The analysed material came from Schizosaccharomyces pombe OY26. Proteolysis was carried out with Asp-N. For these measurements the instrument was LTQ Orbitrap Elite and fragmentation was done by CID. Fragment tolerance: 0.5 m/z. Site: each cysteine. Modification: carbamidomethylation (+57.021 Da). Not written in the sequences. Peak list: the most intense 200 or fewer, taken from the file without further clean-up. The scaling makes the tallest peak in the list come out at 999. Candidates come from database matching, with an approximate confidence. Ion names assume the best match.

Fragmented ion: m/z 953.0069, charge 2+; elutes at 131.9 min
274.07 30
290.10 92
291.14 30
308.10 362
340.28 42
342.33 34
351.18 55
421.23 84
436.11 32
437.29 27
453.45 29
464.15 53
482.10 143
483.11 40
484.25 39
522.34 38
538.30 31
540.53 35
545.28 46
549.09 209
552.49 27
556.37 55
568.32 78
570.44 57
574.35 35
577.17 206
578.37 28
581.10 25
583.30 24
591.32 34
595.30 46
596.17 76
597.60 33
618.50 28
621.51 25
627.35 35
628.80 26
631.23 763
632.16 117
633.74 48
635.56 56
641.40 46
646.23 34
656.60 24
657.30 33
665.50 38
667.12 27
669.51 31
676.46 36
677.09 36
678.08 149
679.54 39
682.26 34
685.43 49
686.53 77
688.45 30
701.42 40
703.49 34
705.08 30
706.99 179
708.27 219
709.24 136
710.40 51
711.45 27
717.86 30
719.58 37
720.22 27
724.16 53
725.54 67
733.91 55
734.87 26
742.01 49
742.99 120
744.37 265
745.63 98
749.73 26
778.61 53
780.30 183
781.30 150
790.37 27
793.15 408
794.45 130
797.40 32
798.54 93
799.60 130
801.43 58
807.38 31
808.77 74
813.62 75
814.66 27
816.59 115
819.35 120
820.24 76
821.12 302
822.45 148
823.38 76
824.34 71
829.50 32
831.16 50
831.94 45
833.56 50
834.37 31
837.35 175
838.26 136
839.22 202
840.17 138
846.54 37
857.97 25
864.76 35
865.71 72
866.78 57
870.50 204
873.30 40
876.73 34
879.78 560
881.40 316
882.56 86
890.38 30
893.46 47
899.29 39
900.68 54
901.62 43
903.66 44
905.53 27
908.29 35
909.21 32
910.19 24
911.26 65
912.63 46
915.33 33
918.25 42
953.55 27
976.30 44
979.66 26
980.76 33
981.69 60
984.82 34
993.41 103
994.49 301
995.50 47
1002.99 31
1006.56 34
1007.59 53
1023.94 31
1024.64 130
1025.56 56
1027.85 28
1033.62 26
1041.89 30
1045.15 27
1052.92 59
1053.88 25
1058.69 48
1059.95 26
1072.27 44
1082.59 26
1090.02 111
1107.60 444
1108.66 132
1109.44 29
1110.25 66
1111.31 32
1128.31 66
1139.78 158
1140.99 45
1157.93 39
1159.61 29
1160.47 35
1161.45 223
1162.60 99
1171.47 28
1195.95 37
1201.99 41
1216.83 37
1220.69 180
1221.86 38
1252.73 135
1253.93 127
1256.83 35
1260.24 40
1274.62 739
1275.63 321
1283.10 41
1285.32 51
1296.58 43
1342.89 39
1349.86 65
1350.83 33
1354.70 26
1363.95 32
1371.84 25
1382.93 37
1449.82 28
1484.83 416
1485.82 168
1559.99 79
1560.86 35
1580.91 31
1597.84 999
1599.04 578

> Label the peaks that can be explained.
y2-H2O at 290.10 | y2 at 308.10 | y3 at 421.23 | b5-H2O at 538.30 | y5 at 631.23 | y5 M+1 at 632.16 | a6 at 657.30 | b13++ at 742.99 | y6 at 744.37 | b7-H2O at 780.30 | b14++ at 799.60 | b15++ at 879.78 | y7 at 881.40 | y7 M+1 at 882.56 | b8-H2O at 893.46 | y8 at 994.49 | y8 M+1 at 995.50 | b9 at 1024.64 | b9 M+1 at 1025.56 | y9 at 1107.60 | y9 M+1 at 1108.66 | b10 at 1161.45 | b10 M+1 at 1162.60 | y10 at 1220.69 | y10 M+1 at 1221.86 | b11 at 1274.62 | b11 M+1 at 1275.63 | b13 at 1484.83 | b13 M+1 at 1485.82 | b14 at 1597.84

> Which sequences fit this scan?
DTEPIEILLHLPLLCE
Conf.: 99%

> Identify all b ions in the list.
b9, b10, b11, b13, b14 and b15.

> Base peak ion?
The signal at m/z 1597.84 corresponds to b14, namely the first 14 residues (DTEPIEILLHLPLL), charge 1+.

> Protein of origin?
13 kDa ribonucleoprotein-associated protein (snu13, O74690), residues 56 to 71.